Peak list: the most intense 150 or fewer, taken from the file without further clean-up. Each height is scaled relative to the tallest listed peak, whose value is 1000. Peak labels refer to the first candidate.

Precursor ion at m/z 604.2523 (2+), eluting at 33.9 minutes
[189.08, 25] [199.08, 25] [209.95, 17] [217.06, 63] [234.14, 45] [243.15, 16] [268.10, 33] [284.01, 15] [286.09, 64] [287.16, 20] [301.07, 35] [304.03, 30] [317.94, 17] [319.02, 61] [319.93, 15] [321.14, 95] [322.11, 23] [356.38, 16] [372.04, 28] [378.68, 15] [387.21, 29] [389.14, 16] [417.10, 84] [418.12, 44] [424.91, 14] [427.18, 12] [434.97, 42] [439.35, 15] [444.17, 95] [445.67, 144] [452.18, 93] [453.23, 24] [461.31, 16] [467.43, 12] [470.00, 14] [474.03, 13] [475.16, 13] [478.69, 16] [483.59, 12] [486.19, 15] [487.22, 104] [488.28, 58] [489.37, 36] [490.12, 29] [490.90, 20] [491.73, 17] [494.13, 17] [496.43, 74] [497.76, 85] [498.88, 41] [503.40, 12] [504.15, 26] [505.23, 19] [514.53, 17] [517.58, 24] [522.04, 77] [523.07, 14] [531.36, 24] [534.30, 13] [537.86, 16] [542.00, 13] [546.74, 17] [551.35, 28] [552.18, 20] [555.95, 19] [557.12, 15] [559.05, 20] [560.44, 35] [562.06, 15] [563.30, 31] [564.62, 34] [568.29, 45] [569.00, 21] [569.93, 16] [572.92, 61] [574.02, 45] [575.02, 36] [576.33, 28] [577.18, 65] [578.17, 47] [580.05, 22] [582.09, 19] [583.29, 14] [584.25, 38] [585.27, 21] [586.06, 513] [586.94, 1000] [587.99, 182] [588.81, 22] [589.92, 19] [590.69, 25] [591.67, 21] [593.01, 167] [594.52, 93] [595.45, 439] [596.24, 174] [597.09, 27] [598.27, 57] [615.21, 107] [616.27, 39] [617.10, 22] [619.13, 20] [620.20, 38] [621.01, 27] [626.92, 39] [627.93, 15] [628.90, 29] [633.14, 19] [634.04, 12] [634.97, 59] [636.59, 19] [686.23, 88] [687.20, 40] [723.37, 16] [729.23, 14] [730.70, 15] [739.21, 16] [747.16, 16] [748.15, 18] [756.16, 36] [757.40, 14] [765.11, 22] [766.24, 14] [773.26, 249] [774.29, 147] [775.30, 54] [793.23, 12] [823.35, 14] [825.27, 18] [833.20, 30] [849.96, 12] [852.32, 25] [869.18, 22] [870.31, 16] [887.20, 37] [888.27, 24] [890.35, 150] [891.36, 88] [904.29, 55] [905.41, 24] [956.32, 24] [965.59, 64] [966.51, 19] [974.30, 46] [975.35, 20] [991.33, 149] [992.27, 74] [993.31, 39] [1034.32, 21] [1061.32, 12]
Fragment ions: 234.14 y2 | 321.14 y3 | 452.18 y4 | 615.21 y5 | 686.23 y6 | 773.26 y7 | 904.29 y8 | 991.33 y9 | 522.04 b5 | 593.01 b6 | 887.20 b8 | 487.22 y9-H2O++ | 199.08 b2-H2O | 286.09 b3-H2O | 417.10 b4-H2O | 504.15 b5-H2O | 869.18 b8-H2O | 956.32 b9-H2O | 189.08 a2 | 595.45 parent-H2O++ | 453.23 y4 13C | 523.07 b5 13C | 616.27 y5 13C | 687.20 y6 13C | 774.29 y7 13C | 870.31 b8-H2O 13C | 888.27 b8 13C | 905.41 y8 13C | 992.27 y9 13C
Best hit: DTSMSAYMSSK (prob. 99%)
Mods: none; Elemental formula: C48H78N12O20S2; Precursor error: +0.3 ppm; Matched intensity: 31%; Cleavages seen: 8 of 10; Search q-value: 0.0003; Neutral mass: 1206.490 Da; Residues whose order the peaks leave open: D1-T2, S10-K11

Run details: Protease for the digest: trypsin. Fragmentation was done with CID. Fragment m/z values are accurate only to about 0.5.